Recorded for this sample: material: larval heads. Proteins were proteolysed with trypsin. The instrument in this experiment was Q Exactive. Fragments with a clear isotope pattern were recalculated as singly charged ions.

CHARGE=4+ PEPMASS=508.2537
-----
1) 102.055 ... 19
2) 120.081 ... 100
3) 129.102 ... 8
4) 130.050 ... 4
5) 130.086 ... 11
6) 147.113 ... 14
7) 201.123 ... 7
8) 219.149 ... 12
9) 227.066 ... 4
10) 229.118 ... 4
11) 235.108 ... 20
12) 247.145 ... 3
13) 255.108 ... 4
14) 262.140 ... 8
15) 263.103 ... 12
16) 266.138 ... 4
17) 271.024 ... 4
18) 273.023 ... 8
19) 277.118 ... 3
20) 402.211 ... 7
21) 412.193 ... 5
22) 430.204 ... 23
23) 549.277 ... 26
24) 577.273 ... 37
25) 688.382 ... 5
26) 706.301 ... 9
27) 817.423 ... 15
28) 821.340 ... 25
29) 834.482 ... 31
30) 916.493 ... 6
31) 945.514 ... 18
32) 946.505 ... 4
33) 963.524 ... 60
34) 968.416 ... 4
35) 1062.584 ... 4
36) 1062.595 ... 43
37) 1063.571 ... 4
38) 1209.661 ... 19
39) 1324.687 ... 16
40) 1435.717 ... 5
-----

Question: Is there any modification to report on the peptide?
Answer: Nope.

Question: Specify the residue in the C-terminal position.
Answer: Lysine [K].

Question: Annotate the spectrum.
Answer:
| m/z | ion |
|---|---|
| 147.113 | y1 +K |
| 262.140 | y2 +D |
| 834.482 | y7 |
| 963.524 | y8 +E |
| 1062.595 | y9 +V |
| 1209.661 | y10 +F |
| 1324.687 | y11 +D |
| 430.204 | b4 |
| 577.273 | b5 +F |
| 821.340 | b7 +ED |
| 968.416 | b8 +F |
| 129.102 | y1-H2O |
| 130.086 | y1-NH3 |
| 945.514 | y8-H2O |
| 946.505 | y8-NH3 |
| 1435.717 | y12-H2O |
| 255.108 | b2-NH3 |
| 412.193 | b4-H2O |
| 402.211 | a4 |
| 549.277 | a5 |
| 201.123 | VE-CO internal |
| 219.149 | FV-CO internal |
| 229.118 | VE internal |
| 235.108 | DF-CO internal |
| 247.145 | FV internal |
| 263.103 | DF internal |
| 277.118 | FE internal |
| 102.055 | imm. E |
| 120.081 | imm. F |

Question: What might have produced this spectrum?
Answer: DRGTFEDFVEGLRVFDK
Chance of being right: 98%

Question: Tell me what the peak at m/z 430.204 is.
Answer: m/z 430.204 = b4; the first 4 residues (DRGT), charge 1+.

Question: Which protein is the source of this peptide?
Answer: Atrial myosin light chain (myl13, Q7ZUB0), residues 117 to 133.

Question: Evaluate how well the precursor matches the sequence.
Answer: theoretical_mz=508.2549; error=-2.4 ppm.

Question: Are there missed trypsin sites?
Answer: Total missed: 2 (after R2 and R13).